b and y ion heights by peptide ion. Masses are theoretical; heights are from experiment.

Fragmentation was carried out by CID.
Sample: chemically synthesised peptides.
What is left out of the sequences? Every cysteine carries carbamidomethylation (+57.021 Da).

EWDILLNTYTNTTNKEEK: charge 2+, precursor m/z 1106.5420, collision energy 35
316.129 1 b2
405.198 5 y3
431.156 9 b3
532.765 1 y9^2
533.293 5 y4
544.240 11 b4
614.296 1 y10^2
647.336 9 y5
657.324 22 b5
721.842 4 y12^2
748.384 13 y6
770.408 15 b6
778.384 13 y13^2
849.431 16 y7
884.451 5 b7
891.468 27 y15^2
904.447 2 b15^2
948.981 29 y16^2
963.474 25 y8
968.968 12 b16^2
985.499 6 b8
1033.489 5 b17^2
1064.522 55 y9
1148.562 4 b9
1227.585 47 y10
1249.610 1 b10
1328.633 49 y11
1363.653 1 b11
1442.676 100 y12
1464.701 3 b12
1555.760 63 y13
1565.748 1 b13
1668.844 24 y14
1679.791 1 b14
1781.928 2 y15
1807.886 2 b15
1896.955 2 y16
1936.929 10 b16

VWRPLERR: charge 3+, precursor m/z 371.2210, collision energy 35
166.114 43 y2^2
175.119 50 y1
221.632 1 b3^2
270.158 7 b4^2
286.155 19 b2
287.177 3 y4^2
326.700 6 b5^2
331.220 10 y2
335.703 23 y5^2
391.221 3 b6^2
413.754 29 y6^2
442.256 8 b3
460.263 5 y3
469.272 38 b7^2
506.794 100 y7^2
539.309 3 b4
573.347 1 y4
652.393 7 b5
670.399 4 y5
781.436 19 b6

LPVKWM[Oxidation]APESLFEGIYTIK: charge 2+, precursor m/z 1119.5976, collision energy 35
361.245 3 y3
438.307 10 b4
524.308 15 y4
542.308 1 y9^2
578.297 1 b10^2
624.387 10 b5
650.345 1 y11^2
694.413 22 y6
698.872 1 y12^2
708.373 5 b12^2
734.390 2 y13^2
771.422 17 b6
772.895 9 b13^2
801.405 4 b14^2
823.456 11 y7
842.459 43 b7
857.947 3 b15^2
900.948 3 y15^2
939.479 7 b16^2
939.512 7 b8
964.995 93 y16^2
970.524 15 y8
990.003 8 b17^2
1014.529 21 y17^2
1046.545 11 b18^2
1063.056 21 y18^2
1068.555 11 b9
1083.609 15 y9
1155.587 4 b10
1170.641 20 y10
1268.671 15 b11
1299.683 3 y11
1396.736 100 y12
1415.739 9 b12
1467.773 51 y13
1544.782 17 b13
1601.803 5 b14
1614.808 34 y14
1714.887 19 b15
1800.888 42 y15
1877.951 8 b16
1928.983 3 y16
1978.998 3 b17

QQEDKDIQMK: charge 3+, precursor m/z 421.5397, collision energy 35
147.113 12 y1
257.124 6 b2
260.152 8 y4^2
278.153 17 y2
315.148 5 b5^2
317.665 12 y5^2
372.662 11 b6^2
381.713 59 y6^2
386.167 21 b3
406.212 93 y3
429.204 3 b7^2
439.226 100 y7^2
493.233 6 b8^2
501.194 8 b4
503.747 59 y8^2
519.296 33 y4
558.753 23 b9^2
567.777 13 y9^2
629.289 3 b5
634.323 25 y5
744.316 6 b6
762.418 1 y6
857.400 1 b7
877.445 1 y7
985.458 1 b8

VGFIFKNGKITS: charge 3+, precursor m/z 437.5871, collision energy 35
157.097 5 b2
207.098 2 y2
253.153 3 y5^2
304.166 4 b3
310.174 1 y6^2
320.182 1 y3
346.710 2 b6^2
374.222 3 y7^2
403.732 2 b7^2
417.250 2 b4
432.242 1 b8^2
447.756 13 y8^2
496.290 1 b9^2
504.298 20 y9^2
505.298 3 y5
552.832 1 b10^2
564.318 3 b5
577.832 74 y10^2
603.356 7 b11^2
606.343 100 y11^2
619.341 5 y6
692.413 1 b6
747.436 1 y7
894.504 1 y8
991.572 1 b9
1104.656 1 b10

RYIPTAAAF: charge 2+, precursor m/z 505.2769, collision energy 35
166.086 10 y1
237.123 7 y2
308.160 2 y3
320.172 22 b2
351.700 1 b6^2
379.198 1 y4
387.219 22 b7^2
422.737 100 b8^2
433.256 8 b3
480.245 1 y5
530.309 1 b4
577.298 6 y6
631.356 1 b5
690.382 24 y7
702.393 3 b6
773.430 18 b7
844.468 24 b8
853.445 1 y8

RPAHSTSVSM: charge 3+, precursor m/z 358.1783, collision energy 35
150.058 10 y1
231.632 1 b4^2
237.090 6 y2
275.148 1 b5^2
325.198 1 b3
325.672 1 b6^2
336.159 5 y3
369.188 1 b7^2
410.187 10 y8^2
418.722 27 b8^2
423.191 1 y4
458.713 1 y9^2
462.238 100 b9^2
462.257 100 b4
524.238 1 y5
549.289 1 b5
611.271 1 y6
650.337 1 b6
737.369 1 b7
748.329 1 y7
836.437 1 b8

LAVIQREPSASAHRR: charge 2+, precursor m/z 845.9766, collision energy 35
284.197 1 b3
331.220 1 y2
397.281 1 b4
441.239 1 y8^2
468.279 1 y3
505.760 1 y9^2
525.340 1 b5
533.306 1 b10^2
539.316 1 y4
576.822 1 b11^2
583.810 4 y10^2
626.348 1 y5
647.840 1 y11^2
680.870 3 b13^2
681.441 15 b6
697.385 2 y6
704.382 1 y12^2
753.916 5 y13^2
758.921 100 b14^2
784.417 1 y7
789.435 3 y14^2
810.483 37 b7
881.470 21 y8
907.536 1 b8
994.568 3 b9
1010.513 7 y9
1065.605 3 b10
1152.637 2 b11
1166.614 1 y10
1223.674 4 b12
1360.733 9 b13
1516.834 72 b14

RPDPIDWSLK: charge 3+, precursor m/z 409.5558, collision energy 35
127.584 1 b2^2
147.113 12 y1
174.118 1 y3^2
185.098 5 b3^2
233.624 6 b4^2
254.161 24 b2
260.197 7 y2
267.158 5 y4^2
290.166 56 b5^2
324.671 36 y5^2
347.229 20 y3
347.680 20 b6^2
369.188 7 b3
381.213 25 y6^2
429.740 6 y7^2
466.241 54 b4
484.235 7 b8^2
487.253 39 y8^2
533.308 13 y4
540.777 9 b9^2
579.325 7 b5
648.335 100 y5
694.352 2 b6
761.419 1 y6
858.472 1 y7

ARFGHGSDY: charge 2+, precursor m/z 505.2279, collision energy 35
182.081 3 y1
216.621 1 b4^2
228.146 2 b2
285.151 4 b5^2
297.108 6 y2
313.662 6 b6^2
357.178 11 b7^2
375.214 1 b3
384.140 1 y3
414.691 100 b8^2
432.235 3 b4
441.162 3 y4
469.709 1 y8^2
569.294 21 b5
578.221 2 y5
626.316 5 b6
635.242 1 y6
713.348 5 b7
782.310 5 y7
828.375 2 b8

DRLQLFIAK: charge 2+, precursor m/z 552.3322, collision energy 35
218.150 14 y2
257.143 1 b4^2
272.135 3 b2
296.197 1 y5^2
313.685 1 b5^2
331.234 6 y3
360.226 1 y6^2
385.219 1 b3
387.219 9 b6^2
416.768 1 y7^2
443.761 4 b7^2
478.302 6 y4
479.279 2 b8^2
494.819 100 y8^2
513.278 5 b4
591.386 4 y5
626.362 14 b5
719.445 2 y6
773.430 32 b6
832.529 5 y7
886.515 43 b7
957.552 34 b8

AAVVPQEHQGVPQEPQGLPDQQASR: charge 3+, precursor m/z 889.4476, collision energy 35
262.151 1 y2
333.188 1 y3
341.218 2 b4
401.196 1 y7^2
416.719 1 b8^2
438.271 1 b5
457.738 1 y8^2
461.247 1 y4
480.749 1 b9^2
509.259 1 b10^2
550.278 1 y10^2
558.793 1 b11^2
566.330 1 b6
589.305 2 y5
598.805 11 y11^2
607.320 1 b12^2
671.349 2 b13^2
695.372 1 b7
704.332 1 y6
735.870 7 b14^2
775.882 100 y14^2
784.397 3 b15^2
801.385 25 y7
825.416 5 y15^2
832.431 1 b8
848.426 4 b16^2
853.926 3 y16^2
914.469 2 y8
917.956 1 y17^2
933.479 23 b18^2
960.490 1 b9
971.490 5 y9
982.005 1 b19^2
986.485 1 y18^2
1017.511 1 b10
1039.519 1 b20^2
1051.006 1 y19^2
1099.549 1 y10
1103.548 2 b21^2
1116.580 44 b11
1163.562 47 y21^2
1167.577 1 b22^2
1196.602 13 y11
1203.096 2 b23^2
1213.632 4 b12
1262.631 1 y23^2
1298.149 1 y24^2
1325.644 1 y12
1341.691 2 b13
1453.703 1 y13
1470.734 7 b14
1550.756 1 y14
1649.824 1 y15
1752.866 1 b17
1865.950 1 b18

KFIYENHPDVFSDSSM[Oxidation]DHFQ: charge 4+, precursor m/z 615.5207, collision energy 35
195.131 1 b3^2
216.106 1 y3^2
276.171 2 b2
294.145 7 y2
311.492 1 b7^3
341.184 1 b5^2
347.137 16 y5^2
382.186 2 b9^3
389.255 4 b3
390.653 25 y6^2
398.205 1 b6^2
415.208 2 b10^3
431.204 8 y3
434.169 17 y7^2
464.231 4 b11^3
466.735 4 b7^2
491.682 8 y8^2
493.242 6 b12^3
515.261 2 b8^2
531.584 4 b13^3
535.198 7 y9^2
546.231 48 y4
552.318 4 b4
555.560 2 y14^3
560.595 15 b14^3
572.775 11 b9^2
589.606 8 b15^3
608.732 4 y10^2
622.309 33 b10^2
636.588 1 y16^3
638.617 2 b16^3
658.267 1 y11^2
676.960 6 b17^3
681.361 4 b5
690.943 1 y17^3
693.266 52 y5
695.843 35 b11^2
715.780 1 y12^2
722.646 19 b18^3
728.637 3 y18^3
739.359 27 b12^2
764.306 2 y13^2
777.660 14 y19^3
780.298 20 y6
795.404 2 b6
796.873 100 b13^2
832.836 16 y14^2
840.389 60 b14^2
867.330 17 y7
883.905 16 b15^2
932.462 3 b7
954.379 1 y16^2
957.422 1 b16^2
982.357 2 y8
1014.936 1 b17^2
1029.515 1 b8
1035.910 1 y17^2
1069.389 1 y9
1083.465 3 b18^2
1144.542 1 b9
1216.458 1 y10
1243.611 1 b10

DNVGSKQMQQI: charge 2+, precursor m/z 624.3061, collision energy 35
230.077 16 b2
260.160 14 y2
301.151 5 b6^2
329.146 13 b3
365.180 1 b7^2
386.167 3 b4
388.210 11 y6^2
388.219 11 y3
460.237 1 y8^2
473.199 7 b5
494.729 6 b9^2
509.771 24 y9^2
519.260 6 y4
558.759 100 b10^2
566.793 5 y10^2
601.294 24 b6
647.318 7 y5
729.353 8 b7
775.413 11 y6
860.393 18 b8
862.445 8 y7
919.467 38 y8
988.452 49 b9
1018.535 5 y9
1116.510 2 b10